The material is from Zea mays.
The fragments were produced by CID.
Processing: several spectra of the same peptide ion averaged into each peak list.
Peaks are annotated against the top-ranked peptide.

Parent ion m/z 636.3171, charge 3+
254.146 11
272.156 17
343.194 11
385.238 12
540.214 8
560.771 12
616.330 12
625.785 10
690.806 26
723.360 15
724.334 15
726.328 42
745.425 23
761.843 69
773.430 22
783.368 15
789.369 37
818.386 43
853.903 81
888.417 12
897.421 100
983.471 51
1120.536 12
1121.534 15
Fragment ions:
- y6, 723.360
- y8, 983.471
- y9, 1120.536
- y9^2+, 560.771
- y11^2+, 690.806
- y12^2+, 726.328
- y13^2+, 761.843
- y14^2+, 818.386
- y15^2+, 853.903
- y16^2+, 897.421
- b3, 272.156
- b4, 385.238
- y16-18^2+, 888.417
- b3-18, 254.146
- int(SALA), 343.194
- y9 isotope, 1121.534
Assignment: ISALAAMEHPYFNSLDK [99%]
Modified residues: none | Share of listed intensity explained: 79% | Bond coverage: 9 of 16